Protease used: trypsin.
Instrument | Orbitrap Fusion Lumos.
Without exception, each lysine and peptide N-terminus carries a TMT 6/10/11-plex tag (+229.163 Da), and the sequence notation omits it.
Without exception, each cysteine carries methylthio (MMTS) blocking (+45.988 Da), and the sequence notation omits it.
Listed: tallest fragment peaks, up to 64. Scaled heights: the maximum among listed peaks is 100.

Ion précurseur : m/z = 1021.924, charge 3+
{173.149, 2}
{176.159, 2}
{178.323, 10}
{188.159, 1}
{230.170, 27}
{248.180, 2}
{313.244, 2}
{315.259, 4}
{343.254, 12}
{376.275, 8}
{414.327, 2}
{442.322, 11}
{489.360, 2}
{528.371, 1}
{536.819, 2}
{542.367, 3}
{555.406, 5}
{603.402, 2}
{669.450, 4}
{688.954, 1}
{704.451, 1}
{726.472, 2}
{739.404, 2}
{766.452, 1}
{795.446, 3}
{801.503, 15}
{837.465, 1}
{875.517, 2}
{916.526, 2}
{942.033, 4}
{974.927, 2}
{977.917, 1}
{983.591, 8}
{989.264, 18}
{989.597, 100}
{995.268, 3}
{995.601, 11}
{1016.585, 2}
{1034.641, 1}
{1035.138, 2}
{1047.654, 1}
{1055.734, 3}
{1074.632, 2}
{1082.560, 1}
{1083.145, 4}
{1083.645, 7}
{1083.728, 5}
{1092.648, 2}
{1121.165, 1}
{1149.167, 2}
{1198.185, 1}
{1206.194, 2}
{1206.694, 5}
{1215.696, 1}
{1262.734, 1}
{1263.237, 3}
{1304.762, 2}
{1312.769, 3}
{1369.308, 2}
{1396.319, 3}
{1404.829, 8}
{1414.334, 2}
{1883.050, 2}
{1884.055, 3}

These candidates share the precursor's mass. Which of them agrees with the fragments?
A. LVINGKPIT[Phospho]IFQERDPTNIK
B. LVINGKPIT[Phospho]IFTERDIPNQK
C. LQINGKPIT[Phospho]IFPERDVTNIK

(A)

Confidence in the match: very strong, 99%
Fragment matches: 376.28 y(1), 489.36 y(2), 603.40 y(3), 704.45 y(4), 801.50 y(5), 916.53 y(6), 536.82 y(7)^2, 795.45 y(11)^2, 343.25 b(1), 442.32 b(2), 555.41 b(3), 669.45 b(4), 726.47 b(5), 1083.73 b(6), 542.37 b(6)^2, 1883.05 y(14)-98, 942.03 y(14)-98^2, 1149.17 y(16)-98^2, 1206.19 y(17)-98^2, 1262.73 y(18)-98^2, 688.95 b(9)-98^2, 1083.15 b(15)-98^2, 315.26 a(1), 414.33 a(2), 1055.73 a(6), 989.26 precursor-98^3, 230.17 cleaved tag, 1083.65 b(15)-98^2+i, 1206.69 y(17)-98^2+i, 1263.24 y(18)-98^2+i, 1884.06 y(14)-98+i